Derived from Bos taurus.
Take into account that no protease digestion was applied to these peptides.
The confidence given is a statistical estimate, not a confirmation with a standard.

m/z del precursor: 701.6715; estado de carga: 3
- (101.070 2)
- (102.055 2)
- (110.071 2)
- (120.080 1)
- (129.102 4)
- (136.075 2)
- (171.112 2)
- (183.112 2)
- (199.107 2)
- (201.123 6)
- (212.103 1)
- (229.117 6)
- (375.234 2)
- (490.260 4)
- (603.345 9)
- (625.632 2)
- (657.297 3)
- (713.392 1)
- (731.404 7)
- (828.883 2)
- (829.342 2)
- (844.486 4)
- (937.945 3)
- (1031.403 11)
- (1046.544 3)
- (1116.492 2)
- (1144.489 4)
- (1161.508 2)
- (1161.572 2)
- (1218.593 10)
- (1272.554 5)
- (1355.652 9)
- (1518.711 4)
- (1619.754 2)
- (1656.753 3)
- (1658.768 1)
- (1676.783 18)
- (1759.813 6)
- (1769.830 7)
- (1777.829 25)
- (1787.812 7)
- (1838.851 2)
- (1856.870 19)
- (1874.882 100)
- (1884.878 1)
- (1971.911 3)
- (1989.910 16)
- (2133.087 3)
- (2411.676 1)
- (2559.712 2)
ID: IDPTGTYHGDSDLQLDRIS
Confidence: 99%
Modifications: none | Intensity explained: 83% | Organism: Bos taurus | Neutral mass: 2101.993 Da
Annotation:
Imm-Q	101.070
Imm-H	110.071
Imm-Y	136.075
int PT-28	171.112
int PT	199.107
a2	201.123
b2	229.117
y3	375.234
y4	490.260
y5	603.345
y17^3	625.632
int PTGTYH	657.297
y6-18	713.392
y6	731.404
y7	844.486
y17^2	937.945
y9	1046.544
a11	1116.492
b11	1144.489
y10	1161.572
y11	1218.593
y12	1355.652
y13	1518.711
y14	1619.754
y15-18	1658.768
y15	1676.783
y16-18	1759.813
y16	1777.829
y17-18	1856.870
y17	1874.882
b17	1884.878
y18-18	1971.911
y18	1989.910